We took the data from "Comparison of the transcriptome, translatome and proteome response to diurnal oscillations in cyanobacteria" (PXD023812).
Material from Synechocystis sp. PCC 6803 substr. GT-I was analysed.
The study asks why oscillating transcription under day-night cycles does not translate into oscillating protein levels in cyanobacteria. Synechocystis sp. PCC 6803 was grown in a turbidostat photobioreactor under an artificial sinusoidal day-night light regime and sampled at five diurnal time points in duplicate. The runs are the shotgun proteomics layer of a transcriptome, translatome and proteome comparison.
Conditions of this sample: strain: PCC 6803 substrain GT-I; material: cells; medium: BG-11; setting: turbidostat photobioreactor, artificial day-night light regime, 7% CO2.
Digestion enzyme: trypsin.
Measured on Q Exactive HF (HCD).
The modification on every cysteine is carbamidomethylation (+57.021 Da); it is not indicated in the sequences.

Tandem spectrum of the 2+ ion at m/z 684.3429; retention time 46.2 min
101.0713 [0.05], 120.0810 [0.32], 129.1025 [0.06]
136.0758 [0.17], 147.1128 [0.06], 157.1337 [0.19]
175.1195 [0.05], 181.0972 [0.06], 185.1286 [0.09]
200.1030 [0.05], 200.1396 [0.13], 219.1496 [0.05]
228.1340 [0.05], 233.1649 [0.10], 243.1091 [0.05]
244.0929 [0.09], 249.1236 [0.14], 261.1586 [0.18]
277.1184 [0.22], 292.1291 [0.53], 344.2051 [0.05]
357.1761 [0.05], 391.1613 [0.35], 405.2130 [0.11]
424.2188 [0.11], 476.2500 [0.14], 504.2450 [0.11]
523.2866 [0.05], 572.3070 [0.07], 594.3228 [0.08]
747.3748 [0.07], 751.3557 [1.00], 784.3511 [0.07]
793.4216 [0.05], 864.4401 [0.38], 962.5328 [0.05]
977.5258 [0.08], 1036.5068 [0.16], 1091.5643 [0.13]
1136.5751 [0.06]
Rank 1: FENILPGQYMR (0.99)
Mods: none
Chemical formula: C62H94N16O17S
Monoisotopic mass: 1366.6704 Da
Error: +0.7 ppm
Share of listed intensity explained: 69%
Cleavages seen: 5 of 10
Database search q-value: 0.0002
Protein match: Sll0394 protein (sll0394, Q55735)
Location: 179-189
Organism: Synechocystis sp.
Measured neutral mass: 1366.671 Da
Peak annotations:
imm(Q)	101.0713
imm(F)	120.0810
imm(Y)	136.0758
y1+	175.1195
NI-CO internal	200.1396
NI internal	228.1340
EN internal	244.0929
a2+	249.1236
b2+	277.1184
QY internal	292.1291
ENI internal	357.1761
b3+	391.1613
a4+	476.2500
b4+	504.2450
y6+	751.3557
y7+	864.4401
y8+	977.5258
y9+	1091.5643